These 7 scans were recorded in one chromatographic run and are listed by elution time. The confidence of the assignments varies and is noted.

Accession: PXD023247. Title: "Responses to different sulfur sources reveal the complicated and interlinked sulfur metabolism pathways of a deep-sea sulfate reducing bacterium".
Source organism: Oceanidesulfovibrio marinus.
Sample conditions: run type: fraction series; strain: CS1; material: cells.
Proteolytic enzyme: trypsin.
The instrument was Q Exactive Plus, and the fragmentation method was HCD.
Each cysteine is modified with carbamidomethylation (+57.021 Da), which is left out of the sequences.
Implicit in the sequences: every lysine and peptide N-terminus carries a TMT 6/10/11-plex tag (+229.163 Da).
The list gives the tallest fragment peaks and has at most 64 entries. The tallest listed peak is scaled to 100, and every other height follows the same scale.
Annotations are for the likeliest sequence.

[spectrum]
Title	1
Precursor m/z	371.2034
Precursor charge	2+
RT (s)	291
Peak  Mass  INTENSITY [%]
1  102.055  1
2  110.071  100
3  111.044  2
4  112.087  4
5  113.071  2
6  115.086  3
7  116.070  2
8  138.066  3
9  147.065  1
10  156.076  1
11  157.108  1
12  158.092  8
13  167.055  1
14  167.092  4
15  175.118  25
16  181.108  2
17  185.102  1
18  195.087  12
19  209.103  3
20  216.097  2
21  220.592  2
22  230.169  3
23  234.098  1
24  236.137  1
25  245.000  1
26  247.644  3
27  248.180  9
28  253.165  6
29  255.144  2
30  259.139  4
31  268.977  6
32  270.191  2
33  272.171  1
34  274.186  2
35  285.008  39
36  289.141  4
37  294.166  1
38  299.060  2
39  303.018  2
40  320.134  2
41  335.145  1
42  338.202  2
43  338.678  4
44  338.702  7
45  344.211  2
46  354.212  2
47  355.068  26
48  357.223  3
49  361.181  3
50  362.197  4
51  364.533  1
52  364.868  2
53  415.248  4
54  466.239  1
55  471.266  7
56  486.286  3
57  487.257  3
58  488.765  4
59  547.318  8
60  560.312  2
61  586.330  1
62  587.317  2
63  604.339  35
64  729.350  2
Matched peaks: -
Peptide: no reliable match
Observed mass: 740.392 Da

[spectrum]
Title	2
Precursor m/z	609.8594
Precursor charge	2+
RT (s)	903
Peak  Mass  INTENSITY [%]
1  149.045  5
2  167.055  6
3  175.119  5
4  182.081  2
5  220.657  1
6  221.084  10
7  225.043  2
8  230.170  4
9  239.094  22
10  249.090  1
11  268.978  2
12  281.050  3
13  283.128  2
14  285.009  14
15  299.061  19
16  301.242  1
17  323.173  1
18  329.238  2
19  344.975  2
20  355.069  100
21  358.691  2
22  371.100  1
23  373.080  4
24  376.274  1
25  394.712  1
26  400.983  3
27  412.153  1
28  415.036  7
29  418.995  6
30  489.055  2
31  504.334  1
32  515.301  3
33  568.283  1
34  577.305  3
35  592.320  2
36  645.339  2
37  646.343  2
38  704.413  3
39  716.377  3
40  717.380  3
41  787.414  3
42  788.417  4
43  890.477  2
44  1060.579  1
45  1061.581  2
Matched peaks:
| m/z | ion |
|---|---|
| 376.274 | y1 |
| 504.334 | y2 |
| 704.413 | y4 |
| 890.477 | y6 |
| 329.238 | b1 |
| 515.301 | b3 |
| 301.242 | a1 |
| 230.170 | intact tag |
Peptide: VADAEQK
How sure: 90%
Elemental formula: C47[13C]8H93N11[15N]2O17 | Mass error: +1.7 ppm | From protein: Flagellar assembly factor FliW (fliW, A0A6P1ZGM0) | Species: Oceanidesulfovibrio marinus | Observed mass: 1217.704 Da

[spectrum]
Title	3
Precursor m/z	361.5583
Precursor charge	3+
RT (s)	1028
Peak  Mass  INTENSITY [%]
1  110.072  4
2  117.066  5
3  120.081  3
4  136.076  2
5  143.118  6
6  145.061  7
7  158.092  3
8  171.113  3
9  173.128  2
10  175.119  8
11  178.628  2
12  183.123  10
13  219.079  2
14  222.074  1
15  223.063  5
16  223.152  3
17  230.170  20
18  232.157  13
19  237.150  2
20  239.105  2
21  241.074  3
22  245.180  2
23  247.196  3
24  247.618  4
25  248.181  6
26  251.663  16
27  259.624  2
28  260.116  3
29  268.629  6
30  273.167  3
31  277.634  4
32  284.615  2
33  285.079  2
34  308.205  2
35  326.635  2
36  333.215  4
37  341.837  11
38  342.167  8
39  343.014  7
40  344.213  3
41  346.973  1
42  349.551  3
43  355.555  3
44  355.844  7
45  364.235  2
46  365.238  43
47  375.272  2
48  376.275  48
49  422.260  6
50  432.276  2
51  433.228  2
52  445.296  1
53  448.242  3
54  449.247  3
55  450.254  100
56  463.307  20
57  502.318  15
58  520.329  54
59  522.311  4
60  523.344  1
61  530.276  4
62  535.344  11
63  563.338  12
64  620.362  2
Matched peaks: -
Peptide: not identified
Observed mass: 1081.653 Da

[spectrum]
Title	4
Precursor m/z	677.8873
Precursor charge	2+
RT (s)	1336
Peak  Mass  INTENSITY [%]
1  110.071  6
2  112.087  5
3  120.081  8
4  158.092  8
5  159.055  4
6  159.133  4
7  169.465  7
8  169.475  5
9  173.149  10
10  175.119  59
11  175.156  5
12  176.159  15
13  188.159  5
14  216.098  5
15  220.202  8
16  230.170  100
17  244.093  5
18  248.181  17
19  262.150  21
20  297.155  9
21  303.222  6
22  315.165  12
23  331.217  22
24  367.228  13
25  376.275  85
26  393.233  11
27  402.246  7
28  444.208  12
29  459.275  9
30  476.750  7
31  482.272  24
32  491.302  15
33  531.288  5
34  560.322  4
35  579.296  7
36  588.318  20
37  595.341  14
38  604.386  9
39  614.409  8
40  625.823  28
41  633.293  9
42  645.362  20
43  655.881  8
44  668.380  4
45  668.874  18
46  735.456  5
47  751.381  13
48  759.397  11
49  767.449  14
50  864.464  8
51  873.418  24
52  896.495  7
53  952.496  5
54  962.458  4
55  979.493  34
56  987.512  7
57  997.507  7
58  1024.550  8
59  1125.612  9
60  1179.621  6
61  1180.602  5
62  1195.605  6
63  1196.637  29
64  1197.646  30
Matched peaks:
| m/z | ion |
|---|---|
| 376.275 | y1 |
| 491.302 | y2 |
| 604.386 | y3 |
| 767.449 | y4 |
| 896.495 | y5 |
| 1024.550 | y6 |
| 331.217 | b1 |
| 459.275 | b2 |
| 588.318 | b3 |
| 751.381 | b4 |
| 864.464 | b5 |
| 979.493 | b6 |
| 962.458 | b6-NH3 |
| 303.222 | a1 |
| 560.322 | a3 |
| 668.874 | parent-H2O(2+) |
| 230.170 | intact tag |
Peptide: TQEYIDK
How sure: 99%
Elemental formula: C55[13C]8H101N11[15N]2O19 | Mass error: +4.0 ppm | From protein: Protein translocase subunit SecY (secY, A0A6P1ZH25) | Species: Oceanidesulfovibrio marinus | Observed mass: 1353.760 Da

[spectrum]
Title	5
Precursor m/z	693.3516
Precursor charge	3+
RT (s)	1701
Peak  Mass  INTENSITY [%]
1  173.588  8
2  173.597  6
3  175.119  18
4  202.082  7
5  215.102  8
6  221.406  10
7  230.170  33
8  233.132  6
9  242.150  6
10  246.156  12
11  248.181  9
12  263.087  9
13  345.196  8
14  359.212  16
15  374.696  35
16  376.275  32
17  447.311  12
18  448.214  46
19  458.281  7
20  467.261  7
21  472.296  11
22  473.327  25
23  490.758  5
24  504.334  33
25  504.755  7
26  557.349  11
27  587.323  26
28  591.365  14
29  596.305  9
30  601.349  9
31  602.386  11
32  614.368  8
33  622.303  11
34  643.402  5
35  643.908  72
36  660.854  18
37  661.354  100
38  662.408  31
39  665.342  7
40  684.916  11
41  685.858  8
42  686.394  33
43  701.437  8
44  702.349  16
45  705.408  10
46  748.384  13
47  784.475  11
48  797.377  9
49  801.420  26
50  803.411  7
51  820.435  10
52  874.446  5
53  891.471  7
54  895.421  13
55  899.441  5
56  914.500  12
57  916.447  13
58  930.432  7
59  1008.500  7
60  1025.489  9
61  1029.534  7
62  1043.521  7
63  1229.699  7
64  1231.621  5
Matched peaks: -
Peptide: not identified
Observed mass: 2077.033 Da

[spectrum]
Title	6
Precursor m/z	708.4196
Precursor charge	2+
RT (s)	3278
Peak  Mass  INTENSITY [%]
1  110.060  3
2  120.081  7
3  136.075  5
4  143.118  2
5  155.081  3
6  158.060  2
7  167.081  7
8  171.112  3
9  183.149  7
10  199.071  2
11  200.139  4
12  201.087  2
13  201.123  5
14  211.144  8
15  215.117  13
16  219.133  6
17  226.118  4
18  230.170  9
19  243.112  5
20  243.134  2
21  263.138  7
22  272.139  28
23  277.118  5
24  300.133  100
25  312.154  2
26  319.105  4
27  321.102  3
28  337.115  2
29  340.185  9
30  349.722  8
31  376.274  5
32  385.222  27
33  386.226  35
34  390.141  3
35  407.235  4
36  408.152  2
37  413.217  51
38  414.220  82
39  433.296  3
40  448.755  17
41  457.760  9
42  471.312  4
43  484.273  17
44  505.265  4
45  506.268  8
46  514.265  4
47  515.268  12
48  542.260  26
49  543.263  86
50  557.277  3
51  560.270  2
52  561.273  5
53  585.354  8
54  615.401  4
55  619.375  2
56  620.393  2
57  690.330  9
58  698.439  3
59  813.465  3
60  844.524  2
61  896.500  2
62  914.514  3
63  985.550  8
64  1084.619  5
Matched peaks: -
Peptide: unidentified
Observed mass: 1414.825 Da

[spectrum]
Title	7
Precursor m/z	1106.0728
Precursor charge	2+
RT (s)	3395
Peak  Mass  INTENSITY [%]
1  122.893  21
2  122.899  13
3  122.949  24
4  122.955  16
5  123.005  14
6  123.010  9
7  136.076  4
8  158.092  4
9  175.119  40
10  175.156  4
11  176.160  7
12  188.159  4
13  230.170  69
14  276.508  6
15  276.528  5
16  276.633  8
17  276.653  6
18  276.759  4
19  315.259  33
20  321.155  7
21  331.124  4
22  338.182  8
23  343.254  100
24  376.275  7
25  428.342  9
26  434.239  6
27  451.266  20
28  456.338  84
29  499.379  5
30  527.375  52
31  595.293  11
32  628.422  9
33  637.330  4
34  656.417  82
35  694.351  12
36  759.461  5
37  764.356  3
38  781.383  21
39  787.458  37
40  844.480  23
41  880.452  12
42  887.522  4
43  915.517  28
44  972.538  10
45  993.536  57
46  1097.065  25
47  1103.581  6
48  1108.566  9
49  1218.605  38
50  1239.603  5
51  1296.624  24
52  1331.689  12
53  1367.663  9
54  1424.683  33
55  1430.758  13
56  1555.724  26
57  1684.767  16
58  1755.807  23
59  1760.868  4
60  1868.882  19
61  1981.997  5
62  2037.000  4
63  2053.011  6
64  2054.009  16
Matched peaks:
| m/z | ion |
|---|---|
| 175.119 | y1 |
| 338.182 | y2 |
| 451.266 | y3 |
| 637.330 | y5 |
| 694.351 | y6 |
| 781.383 | y7 |
| 880.452 | y8 |
| 993.536 | y9 |
| 1108.566 | y10 |
| 1239.603 | y11 |
| 1296.624 | y12 |
| 1367.663 | y13 |
| 1424.683 | y14 |
| 1555.724 | y15 |
| 1684.767 | y16 |
| 1755.807 | y17 |
| 1868.882 | y18 |
| 343.254 | b1 |
| 456.338 | b2 |
| 527.375 | b3 |
| 656.417 | b4 |
| 787.458 | b5 |
| 844.480 | b6 |
| 915.517 | b7 |
| 972.538 | b8 |
| 1103.581 | b9 |
| 1218.605 | b10 |
| 1331.689 | b11 |
| 1430.758 | b12 |
| 1760.868 | b16 |
| 158.092 | y1-NH3 |
| 321.155 | y2-NH3 |
| 434.239 | y3-NH3 |
| 764.356 | y7-NH3 |
| 315.259 | a1 |
| 428.342 | a2 |
| 499.379 | a3 |
| 628.422 | a4 |
| 759.461 | a5 |
| 887.522 | a7 |
| 1097.065 | parent-H2O(2+) |
| 331.124 | SGGE internal |
| 136.076 | Imm-Y |
| 230.170 | intact tag |
Peptide: LLAEMGAGMDIVSGGELYR
How sure: 99%
Elemental formula: C93[13C]4H160N23[15N]O30S2 | Mass error: +1.5 ppm | From protein: Diaminopimelate decarboxylase (lysA, A0ABX6NBZ9) | Species: Oceanidesulfovibrio marinus | Observed mass: 2210.131 Da